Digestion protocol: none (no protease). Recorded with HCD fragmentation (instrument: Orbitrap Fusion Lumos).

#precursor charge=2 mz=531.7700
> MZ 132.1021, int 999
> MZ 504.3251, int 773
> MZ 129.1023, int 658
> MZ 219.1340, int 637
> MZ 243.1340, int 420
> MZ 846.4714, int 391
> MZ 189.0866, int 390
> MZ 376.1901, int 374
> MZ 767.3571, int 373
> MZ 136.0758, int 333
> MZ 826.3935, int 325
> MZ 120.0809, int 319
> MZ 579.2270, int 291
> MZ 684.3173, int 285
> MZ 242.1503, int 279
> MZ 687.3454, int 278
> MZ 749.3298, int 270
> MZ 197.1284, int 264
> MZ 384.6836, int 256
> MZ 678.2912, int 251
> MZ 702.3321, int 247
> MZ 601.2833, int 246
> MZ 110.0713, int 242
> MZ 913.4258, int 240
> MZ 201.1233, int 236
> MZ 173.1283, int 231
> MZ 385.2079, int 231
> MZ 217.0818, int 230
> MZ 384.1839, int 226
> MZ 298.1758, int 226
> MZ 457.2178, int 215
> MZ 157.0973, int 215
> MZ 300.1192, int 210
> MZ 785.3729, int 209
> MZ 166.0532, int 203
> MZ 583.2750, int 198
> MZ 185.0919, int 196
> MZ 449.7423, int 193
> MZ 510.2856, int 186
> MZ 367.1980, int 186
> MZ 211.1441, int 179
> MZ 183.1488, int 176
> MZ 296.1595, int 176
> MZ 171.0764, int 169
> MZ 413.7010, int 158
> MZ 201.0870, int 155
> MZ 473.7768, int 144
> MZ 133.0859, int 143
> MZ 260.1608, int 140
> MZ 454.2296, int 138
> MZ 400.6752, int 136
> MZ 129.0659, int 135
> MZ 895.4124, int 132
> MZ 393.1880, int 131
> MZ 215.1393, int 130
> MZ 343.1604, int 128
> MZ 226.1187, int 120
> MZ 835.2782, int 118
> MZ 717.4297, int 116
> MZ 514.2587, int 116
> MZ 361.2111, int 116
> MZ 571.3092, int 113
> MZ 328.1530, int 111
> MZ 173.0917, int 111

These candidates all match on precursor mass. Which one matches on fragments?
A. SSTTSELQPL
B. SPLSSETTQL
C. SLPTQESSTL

The answer is B. A count of matched b and y ions gives 1 for A, 8 for B and 3 for C.

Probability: 0.99
Peaks accounted for: 132.10 = y1, 157.10 = a2, 185.09 = b2, 242.15 = y2-H2O, 243.13 = y2-NH3, 260.16 = y2, 298.18 = b3, 361.21 = y3, 367.20 = b4-H2O, 385.21 = b4, 454.23 = b5-H2O, 583.28 = b6-H2O, 601.28 = b6, 684.32 = b7-H2O, 702.33 = b7, 785.37 = b8-H2O, 913.43 = b9-H2O